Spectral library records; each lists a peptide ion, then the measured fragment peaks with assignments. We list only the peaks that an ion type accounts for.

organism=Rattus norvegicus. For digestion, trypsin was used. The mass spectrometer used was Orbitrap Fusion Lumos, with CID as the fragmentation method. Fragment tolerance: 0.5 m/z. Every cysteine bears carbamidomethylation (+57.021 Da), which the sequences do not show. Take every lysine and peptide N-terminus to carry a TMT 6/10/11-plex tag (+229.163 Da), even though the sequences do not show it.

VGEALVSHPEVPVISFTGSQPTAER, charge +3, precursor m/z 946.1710
mz:512.0 height:26 ann:b8(2+)
mz:573.3 height:24 ann:y5
mz:625.1 height:100 ann:b10(2+)
mz:674.4 height:80 ann:b11(2+)
mz:699.4 height:14 ann:b5
mz:723.2 height:15 ann:b12(2+)
mz:772.7 height:36 ann:b13(2+)
mz:798.4 height:22 ann:b6
mz:799.5 height:14 ann:b6 iso1
mz:829.3 height:49 ann:b14(2+)
mz:845.4 height:20 ann:y8
mz:863.7 height:21 ann:b15-H2O(2+)
mz:867.5 height:17 ann:b7-H2O
mz:885.5 height:34 ann:b7
mz:886.5 height:21 ann:b7 iso1
mz:908.4 height:40 ann:y17(2+)
mz:937.5 height:13 ann:b16-H2O(2+) or b16-NH3(2+)
mz:994.5 height:13 ann:a8
mz:996.8 height:14 ann:b17(2+)
mz:1004.6 height:20 ann:b8-H2O
mz:1022.6 height:42 ann:b8
mz:1023.5 height:24 ann:b8 iso1
mz:1124.1 height:14 ann:b20-NH3(2+) or b20-H2O(2+)
mz:1180.6 height:46 ann:y11
mz:1181.5 height:40 ann:y11 iso1
mz:1293.8 height:20 ann:y12
mz:1294.7 height:19 ann:y12 iso1
mz:1347.7 height:16 ann:b11
mz:1348.9 height:12 ann:b11 iso1
mz:1489.8 height:69 ann:y14
Confidence: confident, 99%